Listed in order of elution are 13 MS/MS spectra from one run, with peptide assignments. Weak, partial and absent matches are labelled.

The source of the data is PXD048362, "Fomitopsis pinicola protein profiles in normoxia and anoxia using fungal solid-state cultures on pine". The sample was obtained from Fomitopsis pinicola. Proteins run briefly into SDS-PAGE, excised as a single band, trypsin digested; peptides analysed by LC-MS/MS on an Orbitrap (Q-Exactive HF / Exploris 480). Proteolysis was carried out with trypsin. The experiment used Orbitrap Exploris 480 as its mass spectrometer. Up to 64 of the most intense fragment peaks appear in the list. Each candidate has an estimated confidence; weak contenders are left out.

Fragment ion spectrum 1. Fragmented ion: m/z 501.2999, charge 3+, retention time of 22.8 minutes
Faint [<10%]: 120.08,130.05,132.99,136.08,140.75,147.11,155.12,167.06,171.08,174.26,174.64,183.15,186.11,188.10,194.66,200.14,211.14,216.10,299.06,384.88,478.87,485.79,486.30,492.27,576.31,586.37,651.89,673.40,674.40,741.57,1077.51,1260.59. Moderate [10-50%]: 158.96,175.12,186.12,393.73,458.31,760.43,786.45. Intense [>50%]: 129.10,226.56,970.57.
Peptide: KAFGKPLSSQAVIR
Chance of being right: 99%
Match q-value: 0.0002
Neutral mass: 1500.878 Da
Annotated peaks: 970.57 y9, 760.43 y7, 458.31 y4, 175.12 y1, 586.37 y5, 120.08 imm(F), 485.79 y9^2+, 651.89 y12^2+, 673.40 y6, 200.14 b2

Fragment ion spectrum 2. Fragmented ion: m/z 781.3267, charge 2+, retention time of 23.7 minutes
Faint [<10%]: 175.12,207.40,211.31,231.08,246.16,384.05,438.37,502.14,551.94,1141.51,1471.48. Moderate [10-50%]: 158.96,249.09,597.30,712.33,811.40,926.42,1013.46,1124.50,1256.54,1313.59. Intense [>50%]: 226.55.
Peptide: M(ox)TGDQSDVDSTYAR
Chance of being right: 99%
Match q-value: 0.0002
Neutral mass: 1560.639 Da
Annotated peaks: 1013.46 y9, 712.33 y6, 926.42 y8, 249.09 b2, 597.30 y5, 1124.50 y10-NH3, 811.40 y7, 1256.54 y11, 175.12 y1, 1141.51 y10, 231.08 b2-H2O, 246.16 y2

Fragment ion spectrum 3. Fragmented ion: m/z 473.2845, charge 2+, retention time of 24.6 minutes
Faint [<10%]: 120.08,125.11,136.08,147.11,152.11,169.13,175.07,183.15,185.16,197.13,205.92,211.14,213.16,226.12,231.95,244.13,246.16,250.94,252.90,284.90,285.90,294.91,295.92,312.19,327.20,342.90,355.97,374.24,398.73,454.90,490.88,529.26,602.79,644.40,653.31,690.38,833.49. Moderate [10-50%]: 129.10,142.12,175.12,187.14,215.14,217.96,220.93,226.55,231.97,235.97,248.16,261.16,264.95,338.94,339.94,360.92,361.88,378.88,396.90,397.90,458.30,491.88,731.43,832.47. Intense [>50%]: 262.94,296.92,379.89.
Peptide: LTSSVPITK
Chance of being right: 99%
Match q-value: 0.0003
Neutral mass: 944.554 Da
Annotated peaks: 458.30 y4, 187.14 a2, 731.43 y7, 215.14 b2, 248.16 y2, 129.10 y1-H2O, 832.47 y8, 197.13 b2-H2O, 147.11 y1, 644.40 y6

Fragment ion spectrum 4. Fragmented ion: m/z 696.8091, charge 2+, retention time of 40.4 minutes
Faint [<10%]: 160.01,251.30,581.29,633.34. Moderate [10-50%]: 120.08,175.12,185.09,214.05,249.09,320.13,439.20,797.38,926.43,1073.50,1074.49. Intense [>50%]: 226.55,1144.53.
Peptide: TM(ox)AFETSESFAR
Chance of being right: 90%
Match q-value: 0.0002
Neutral mass: 1391.604 Da
Annotated peaks: 1144.53 y10, 1073.50 y9, 249.09 b2, 926.43 y8, 797.38 y7, 320.13 b3, 175.12 y1, 120.08 imm(F), 185.09 b2-CH4SO

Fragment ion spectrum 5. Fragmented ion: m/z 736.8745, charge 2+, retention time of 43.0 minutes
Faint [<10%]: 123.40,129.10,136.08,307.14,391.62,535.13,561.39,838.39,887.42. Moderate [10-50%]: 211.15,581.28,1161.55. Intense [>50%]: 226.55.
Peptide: IPTPLNTTNVDC(cam)K
Chance of being right: 90%
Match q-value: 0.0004
Neutral mass: 1471.734 Da
Annotated peaks: 581.28 y10^2+, 211.15 b2, 1161.55 y10, 129.10 y1-H2O, 307.14 y2

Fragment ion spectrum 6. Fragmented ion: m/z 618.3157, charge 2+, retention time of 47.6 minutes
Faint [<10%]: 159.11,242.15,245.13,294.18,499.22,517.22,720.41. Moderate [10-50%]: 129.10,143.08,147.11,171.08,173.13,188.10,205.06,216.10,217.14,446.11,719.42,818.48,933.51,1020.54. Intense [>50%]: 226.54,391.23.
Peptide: NTSDVSQLPFK
Chance of being right: 99%
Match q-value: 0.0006
Neutral mass: 1234.617 Da
Annotated peaks: 391.23 y3, 188.10 a2, 216.10 b2, 1020.54 y9, 719.42 y6, 147.11 y1, 129.10 y1-H2O, 933.51 y8, 818.48 y7, 217.14 internal PF-CO, 499.22 b5-H2O, 517.22 b5, 242.15 internal QL, 245.13 internal PF, 294.18 y2

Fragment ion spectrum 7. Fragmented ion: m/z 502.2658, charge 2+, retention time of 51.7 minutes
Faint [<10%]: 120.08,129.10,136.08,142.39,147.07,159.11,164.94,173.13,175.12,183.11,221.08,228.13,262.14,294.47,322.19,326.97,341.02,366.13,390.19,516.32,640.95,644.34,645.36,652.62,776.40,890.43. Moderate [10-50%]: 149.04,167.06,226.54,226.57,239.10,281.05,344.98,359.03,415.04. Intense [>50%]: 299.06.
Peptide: LNMEIIDR
Chance of being right: 90%
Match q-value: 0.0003
Neutral mass: 1002.517 Da
Annotated peaks: 776.40 y6, 175.12 y1, 890.43 y7, 516.32 y4, 228.13 b2, 645.36 y5

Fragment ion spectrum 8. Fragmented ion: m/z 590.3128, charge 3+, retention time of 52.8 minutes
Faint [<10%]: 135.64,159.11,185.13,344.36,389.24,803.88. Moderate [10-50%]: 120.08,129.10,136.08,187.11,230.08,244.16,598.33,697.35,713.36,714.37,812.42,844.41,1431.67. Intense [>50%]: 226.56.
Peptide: DLKPENFLVDGTGHVK
Chance of being right: 90%
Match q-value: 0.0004
Neutral mass: 1767.917 Da
Annotated peaks: 120.08 imm(F), 812.42 y8, 129.10 y1-H2O, 844.41 b7, 713.36 y7, 697.35 b6, 598.33 y6

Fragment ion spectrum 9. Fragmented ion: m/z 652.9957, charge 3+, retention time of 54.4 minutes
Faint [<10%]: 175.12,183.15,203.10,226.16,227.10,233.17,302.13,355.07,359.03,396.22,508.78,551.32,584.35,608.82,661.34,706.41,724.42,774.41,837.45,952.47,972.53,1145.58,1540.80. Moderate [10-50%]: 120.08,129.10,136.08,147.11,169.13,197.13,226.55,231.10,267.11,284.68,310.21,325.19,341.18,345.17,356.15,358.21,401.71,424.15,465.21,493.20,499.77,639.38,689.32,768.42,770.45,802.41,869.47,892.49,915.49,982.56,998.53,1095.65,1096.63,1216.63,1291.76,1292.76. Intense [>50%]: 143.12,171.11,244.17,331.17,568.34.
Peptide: LFMKEDQLDYLEEKR
Chance of being right: 60%
Runners-up: another sequence or form (confidence 40%)
Neutral mass: 1955.965 Da
Annotated peaks: 136.08 imm(Y), 120.08 imm(F), 952.47 y7, 233.17 a2, 837.45 y6, 175.12 y1
Probable second peptide in the scan: VAPEEHPVLLTEAPLNPK, 3+, precursor 652.03. Ions: 147.11 y1, 171.11 b2, 244.17 y2, 358.21 y3, 568.34 y5, 639.38 y6, 768.42 y7, 869.47 y8, 982.56 y9, 1095.65 y10, 1291.76 y12

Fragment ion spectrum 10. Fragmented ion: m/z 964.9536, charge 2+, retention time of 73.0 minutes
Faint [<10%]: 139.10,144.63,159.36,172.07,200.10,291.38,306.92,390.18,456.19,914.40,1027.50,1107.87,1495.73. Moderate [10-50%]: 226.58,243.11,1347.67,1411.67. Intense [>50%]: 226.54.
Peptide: GNAQFPGMVITYAQM(ox)ER
Chance of being right: 90%
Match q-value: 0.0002
Neutral mass: 1927.893 Da
Annotated peaks: 1347.67 y12-CH4SO, 1411.67 y12, 243.11 b3, 914.40 y7, 1027.50 y8, 172.07 b2

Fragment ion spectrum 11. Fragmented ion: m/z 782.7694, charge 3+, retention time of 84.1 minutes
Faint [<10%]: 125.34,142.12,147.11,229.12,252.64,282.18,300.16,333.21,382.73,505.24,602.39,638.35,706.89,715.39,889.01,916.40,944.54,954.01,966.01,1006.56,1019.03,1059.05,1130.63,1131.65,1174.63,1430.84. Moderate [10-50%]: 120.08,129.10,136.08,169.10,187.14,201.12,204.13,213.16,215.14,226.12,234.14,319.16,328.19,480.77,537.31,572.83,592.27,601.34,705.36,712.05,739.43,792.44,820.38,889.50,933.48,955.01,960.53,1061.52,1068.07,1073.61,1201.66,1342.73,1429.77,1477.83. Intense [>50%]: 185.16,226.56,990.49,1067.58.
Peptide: VIDLEGEIPLHSVQVDGLVVSK
Chance of being right: 90%
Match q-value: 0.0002
Neutral mass: 2345.286 Da
Annotated peaks: 1067.58 y20^2+, 185.16 a2, 328.19 b3, 739.43 y14^2+, 213.16 b2, 129.10 y1-H2O, 889.50 y17^2+ isotope, 712.05 y20^3+, 234.14 y2, 1477.83 y14, 944.54 y9, 147.11 y1, 300.16 internal LEG, 889.01 y17^2+, 1059.05 y20-NH3^2+, 333.21 y3, 1130.63 y11, 602.39 y6
Probable second peptide in the scan: ITPQAERPIPALAGLDLSWDGK, 3+, precursor 783.42. Ions: 204.13 y2, 215.14 b2, 319.16 y3, 505.24 y4, 592.27 y5, 705.36 y6, 820.38 y7, 990.49 y9, 1006.56 b9, 1061.52 y10

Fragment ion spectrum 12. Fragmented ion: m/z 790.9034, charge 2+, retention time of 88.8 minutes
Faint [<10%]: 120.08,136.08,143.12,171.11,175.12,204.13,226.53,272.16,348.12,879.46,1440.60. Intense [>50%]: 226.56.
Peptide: GITMDAIGTFAEAVGK
Chance of being right: 90%
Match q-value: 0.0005
Neutral mass: 1579.792 Da
Annotated peaks: 120.08 imm(F), 879.46 y9, 143.12 a2, 204.13 y2, 171.11 b2, 272.16 b3

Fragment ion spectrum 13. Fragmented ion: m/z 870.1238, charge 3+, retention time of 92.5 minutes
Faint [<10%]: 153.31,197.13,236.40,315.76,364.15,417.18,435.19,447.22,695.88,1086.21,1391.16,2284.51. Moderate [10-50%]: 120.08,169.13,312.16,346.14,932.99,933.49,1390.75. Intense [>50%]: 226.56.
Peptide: FDTAIPVPVDYPTTDLEGLKAFAK
Chance of being right: 60%
Runners-up: another sequence or form (confidence 40%)
Neutral mass: 2607.350 Da
Annotated peaks: 933.49 y17^2+ isotope, 932.99 y17^2+, 1390.75 y13, 346.14 b3-H2O, 120.08 imm(F), 312.16 internal PVD, 435.19 b4, 364.15 b3, 417.18 b4-H2O, 695.88 y13^2+